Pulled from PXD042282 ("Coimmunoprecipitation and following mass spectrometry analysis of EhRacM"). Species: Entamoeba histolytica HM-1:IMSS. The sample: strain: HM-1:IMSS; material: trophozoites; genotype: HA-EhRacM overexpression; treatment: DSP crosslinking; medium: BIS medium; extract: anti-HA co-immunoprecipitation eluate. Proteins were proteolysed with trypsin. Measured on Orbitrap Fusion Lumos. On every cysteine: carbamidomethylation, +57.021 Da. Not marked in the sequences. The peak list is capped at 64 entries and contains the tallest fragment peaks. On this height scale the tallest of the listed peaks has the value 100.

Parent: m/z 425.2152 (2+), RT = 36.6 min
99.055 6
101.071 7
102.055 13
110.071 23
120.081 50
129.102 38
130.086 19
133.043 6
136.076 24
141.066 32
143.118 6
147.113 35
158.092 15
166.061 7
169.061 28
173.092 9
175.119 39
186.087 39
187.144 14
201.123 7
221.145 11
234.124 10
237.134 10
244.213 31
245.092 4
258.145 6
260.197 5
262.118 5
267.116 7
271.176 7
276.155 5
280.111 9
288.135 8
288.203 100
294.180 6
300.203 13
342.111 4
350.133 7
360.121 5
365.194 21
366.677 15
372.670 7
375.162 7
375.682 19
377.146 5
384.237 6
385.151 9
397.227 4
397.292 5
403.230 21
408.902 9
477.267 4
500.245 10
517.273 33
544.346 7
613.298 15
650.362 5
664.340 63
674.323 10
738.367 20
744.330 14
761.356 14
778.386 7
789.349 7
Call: ANFNDIR, firm, 99%
PTMs: none | Chemical formula: C36H56N12O12 | Error: +2.1 ppm | Bond coverage: 6 of 6 | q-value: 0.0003
Ions assigned: 120.081 -> immonium F, 158.092 -> a2, 169.061 -> b2-NH3, 175.119 -> y1, 186.087 -> b2, 234.124 -> internal NF-CO, 262.118 -> internal NF, 271.176 -> y2-NH3, 288.203 -> y2, 377.146 -> internal FND, 403.230 -> y3, 500.245 -> y4-NH3, 517.273 -> y4, 664.340 -> y5, 761.356 -> y6-NH3, 778.386 -> y6